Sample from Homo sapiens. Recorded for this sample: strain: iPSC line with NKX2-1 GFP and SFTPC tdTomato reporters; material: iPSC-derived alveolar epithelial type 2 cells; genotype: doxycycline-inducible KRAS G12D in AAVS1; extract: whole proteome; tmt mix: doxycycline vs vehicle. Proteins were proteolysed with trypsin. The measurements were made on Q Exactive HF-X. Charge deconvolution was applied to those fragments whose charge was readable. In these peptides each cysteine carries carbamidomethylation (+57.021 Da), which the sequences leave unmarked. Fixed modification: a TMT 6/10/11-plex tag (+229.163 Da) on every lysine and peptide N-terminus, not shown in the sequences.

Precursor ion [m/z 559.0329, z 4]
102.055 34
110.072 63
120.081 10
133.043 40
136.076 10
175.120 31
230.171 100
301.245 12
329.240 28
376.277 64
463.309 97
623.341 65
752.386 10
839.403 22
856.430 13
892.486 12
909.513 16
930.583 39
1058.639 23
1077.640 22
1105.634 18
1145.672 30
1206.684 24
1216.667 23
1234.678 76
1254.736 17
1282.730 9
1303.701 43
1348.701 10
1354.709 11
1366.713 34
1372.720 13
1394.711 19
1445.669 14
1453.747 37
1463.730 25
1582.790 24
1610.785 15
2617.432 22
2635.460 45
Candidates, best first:
1. VHTGERPVECSECSK [0.99]
Calculated monoisotopic mass: 2232.1033 Da; Mass error: -0.4 ppm; Intensity explained: 67%; Protein match: Zinc finger protein 211 (ZNF211, Q13398); Protein's organism: Homo sapiens; Residues whose order the peaks leave open: H2-R6, P7-V8
Assigned peaks: 102.06 (E immonium) | 110.07 (H immonium) | 133.04 (C(cam) immonium) | 230.17 (whole tag) | 301.25 (a1) | 329.24 (b1) | 376.28 (y1) | 463.31 (y2) | 623.34 (y3) | 752.39 (y4) | 892.49 (b6-NH3) | 909.51 (b6) | 1077.64 (a8) | 1105.63 (b8) | 1206.68 (a9) | 1216.67 (b9-H2O) | 1234.68 (b9) | 1366.71 (a10) | 1394.71 (b10) | 1463.73 (b11-H2O) | 1582.79 (a12) | 1610.79 (b12)